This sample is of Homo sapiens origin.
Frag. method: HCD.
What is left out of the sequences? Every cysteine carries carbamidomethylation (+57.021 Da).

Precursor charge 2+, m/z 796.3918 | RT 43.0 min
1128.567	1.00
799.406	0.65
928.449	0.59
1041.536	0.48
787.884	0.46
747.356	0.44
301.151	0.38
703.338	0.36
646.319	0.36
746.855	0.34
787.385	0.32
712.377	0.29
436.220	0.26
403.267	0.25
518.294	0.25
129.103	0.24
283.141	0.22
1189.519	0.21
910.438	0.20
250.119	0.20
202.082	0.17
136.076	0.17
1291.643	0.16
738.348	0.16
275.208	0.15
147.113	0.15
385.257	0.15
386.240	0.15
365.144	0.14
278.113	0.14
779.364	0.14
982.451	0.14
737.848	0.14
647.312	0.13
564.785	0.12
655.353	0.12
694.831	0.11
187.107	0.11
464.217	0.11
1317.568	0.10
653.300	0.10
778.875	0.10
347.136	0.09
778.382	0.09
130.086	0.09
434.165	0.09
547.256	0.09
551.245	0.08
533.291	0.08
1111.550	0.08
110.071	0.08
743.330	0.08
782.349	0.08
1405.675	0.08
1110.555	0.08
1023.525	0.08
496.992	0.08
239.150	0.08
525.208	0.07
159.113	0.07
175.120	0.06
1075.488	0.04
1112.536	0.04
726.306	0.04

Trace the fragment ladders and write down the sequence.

Precursor m/z 796.3918 at 2+ works out to 1590.769 Da neutral mass.

Stepping through the y ions from the C-terminus, beginning from water plus a proton (19.018):
y1 147.113: +128.095 = K
y2 275.208: +128.095 = K
y3 403.267: +128.059 = Q
y4 518.294: +115.027 = D
y5 655.353: +137.059 = H
y6 712.377: +57.024 = G
y7 799.406: +87.029 = S
y8 928.449: +129.043 = E
y9 1041.536: +113.087 = L/I
y10 1128.567: +87.031 = S
y11 1291.643: +163.076 = Y
y12 1405.675: +114.032 = N
Delta mass, final y ion to intact peptide (MH+): 186.10 = tentatively S + V, order unknown

The b series goes from the N-terminus, and its starting value is a proton (1.007):
b2 187.107: +186.100 = tentatively S + V, order unknown
b3 301.151: +114.044 = N
b4 464.217: +163.066 = Y
b5 551.245: +87.028 = S
b(n) 1189.519: +638.274 = a gap that this step does not resolve
b(n) 1317.568: +128.049 = Q
Remainder from the last b ion to MH+ minus water: 256.20 = perhaps K + K

These steps get as far as {186.100}NYSLESGHDQKK, leaving the gaps open. Leu and Ile weigh the same, so both are written L.

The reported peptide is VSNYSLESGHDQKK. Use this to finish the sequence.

186.100 = VS (calculated 186.100)
Peptide mass: 1590.764 Da (calculated).

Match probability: 99%
Interpreted peaks:
1128.57  y10
799.41  y7
928.45  y8
1041.54  y9
787.88  prec-NH3^2
747.36  y13^2 M+1
301.15  b3
703.34  y12^2
646.32  y11^2
746.86  y13^2
787.39  prec-H2O^2
712.38  y6
436.22  a4
403.27  y3
518.29  y4
129.10  y1-H2O
283.14  b3-H2O
1189.52  b11
910.44  y8-H2O
250.12  int. NY-CO
202.08  int. SN
136.08  immonium Y
1291.64  y11
738.35  y13-NH3^2
275.21  y2
147.11  y1
385.26  y3-H2O
386.24  y3-NH3
365.14  int. SNY
278.11  int. NY
737.85  y13-H2O^2
647.31  b6-NH3
564.79  y10^2
655.35  y5
694.83  y12-NH3^2
187.11  b2
464.22  b4
1317.57  b12
347.14  int. SNY-H2O
130.09  y1-NH3
551.25  b5
1111.55  y10-NH3
110.07  immonium H
1405.68  y12
1110.56  y10-H2O
1023.53  y9-H2O
159.11  a2